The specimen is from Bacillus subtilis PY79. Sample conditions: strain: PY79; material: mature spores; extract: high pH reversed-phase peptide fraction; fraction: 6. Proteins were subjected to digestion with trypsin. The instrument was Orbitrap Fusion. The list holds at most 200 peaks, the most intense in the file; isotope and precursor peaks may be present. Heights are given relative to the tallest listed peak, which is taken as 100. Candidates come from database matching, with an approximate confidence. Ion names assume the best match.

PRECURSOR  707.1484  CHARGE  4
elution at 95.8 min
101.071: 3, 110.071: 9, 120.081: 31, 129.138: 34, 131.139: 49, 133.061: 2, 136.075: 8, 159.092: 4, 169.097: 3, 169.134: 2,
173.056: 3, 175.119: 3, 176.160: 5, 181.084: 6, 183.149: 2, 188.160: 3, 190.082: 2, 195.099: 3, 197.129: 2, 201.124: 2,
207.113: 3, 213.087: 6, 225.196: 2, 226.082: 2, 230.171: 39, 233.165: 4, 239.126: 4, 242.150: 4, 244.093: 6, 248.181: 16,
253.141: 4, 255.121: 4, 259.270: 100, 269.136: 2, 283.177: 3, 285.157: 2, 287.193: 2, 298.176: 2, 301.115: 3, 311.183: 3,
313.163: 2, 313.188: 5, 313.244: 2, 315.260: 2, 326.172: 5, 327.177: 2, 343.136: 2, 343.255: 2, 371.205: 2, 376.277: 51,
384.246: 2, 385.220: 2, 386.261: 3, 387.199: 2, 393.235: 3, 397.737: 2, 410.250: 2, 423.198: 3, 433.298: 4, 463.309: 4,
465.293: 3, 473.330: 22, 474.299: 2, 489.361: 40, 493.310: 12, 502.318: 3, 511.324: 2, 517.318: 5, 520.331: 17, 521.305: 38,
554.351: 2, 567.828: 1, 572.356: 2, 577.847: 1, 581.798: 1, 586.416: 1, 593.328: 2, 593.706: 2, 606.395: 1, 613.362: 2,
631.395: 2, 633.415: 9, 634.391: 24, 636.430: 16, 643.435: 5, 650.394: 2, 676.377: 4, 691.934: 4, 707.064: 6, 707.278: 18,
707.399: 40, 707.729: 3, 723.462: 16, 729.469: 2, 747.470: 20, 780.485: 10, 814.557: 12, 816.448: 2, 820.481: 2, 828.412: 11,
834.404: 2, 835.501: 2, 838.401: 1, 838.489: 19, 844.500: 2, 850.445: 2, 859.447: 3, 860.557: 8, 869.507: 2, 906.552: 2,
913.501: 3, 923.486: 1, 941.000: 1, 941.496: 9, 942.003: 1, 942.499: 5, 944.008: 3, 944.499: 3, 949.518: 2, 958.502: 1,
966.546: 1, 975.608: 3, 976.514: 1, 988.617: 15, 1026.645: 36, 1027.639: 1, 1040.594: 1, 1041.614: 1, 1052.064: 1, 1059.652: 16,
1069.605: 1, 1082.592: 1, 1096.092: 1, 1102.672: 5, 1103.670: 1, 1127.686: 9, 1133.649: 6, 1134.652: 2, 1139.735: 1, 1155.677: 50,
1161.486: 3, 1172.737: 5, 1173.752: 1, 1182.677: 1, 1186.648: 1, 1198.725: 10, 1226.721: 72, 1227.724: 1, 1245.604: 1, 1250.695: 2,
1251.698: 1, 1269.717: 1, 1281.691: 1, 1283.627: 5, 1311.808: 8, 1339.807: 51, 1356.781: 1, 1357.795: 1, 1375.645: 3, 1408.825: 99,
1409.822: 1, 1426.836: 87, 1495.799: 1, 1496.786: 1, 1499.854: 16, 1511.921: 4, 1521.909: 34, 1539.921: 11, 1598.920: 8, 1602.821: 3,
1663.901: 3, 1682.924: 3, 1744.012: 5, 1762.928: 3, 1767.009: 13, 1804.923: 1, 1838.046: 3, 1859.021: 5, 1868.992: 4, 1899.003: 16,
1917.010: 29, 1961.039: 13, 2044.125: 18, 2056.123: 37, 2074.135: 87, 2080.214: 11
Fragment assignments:
376.277: y1 +K[TMT6plex]
489.361: y2 +L
636.430: y3 +F
723.462: y4 +S
838.489: y5 +D
966.546: y6 +Q
343.255: b1 +[TMT6plex]-L
814.557: b3 +K[TMT6plex]N
1026.645: b5 +PD
1155.677: b6 +E
1226.721: b7 +A
1339.807: b8 +L
1426.836: b9 +S
1539.921: b10 +L
1744.012: b12 +FG
1859.021: b13 +N[Deamidated]
820.481: y5-H2O
949.518: y6-NH3
1408.825: b9-H2O
1521.909: b10-H2O
315.260: a1
1127.686: a6
1198.725: a7
1311.808: a8
1511.921: a10
173.056: internal GN[Deamidated]
201.124: internal LS
213.087: internal PD
244.093: internal N[Deamidated]Q
301.115: internal GN[Deamidated]Q
101.071: immonium Q
120.081: immonium F
230.171: whole tag
129.138: tag reporter
131.139: tag reporter
1227.724: b7 M+1
1409.822: b9-H2O M+1
Putative peptide: [TMT6plex]-LK[TMT6plex]NPDEALSLFGN[Deamidated]QDSFLK[TMT6plex] isolated at M+1 (likely, 75%); alternatively [TMT6plex]-LK[TMT6plex]NPDEALSLFGNQ[Deamidated]DSFLK[TMT6plex] isolated at M+1 (long shot, 15%)
Protein match: PhoH-like protein (phoH, P46343)
Protein positions: 12-30
Organism: Bacillus subtilis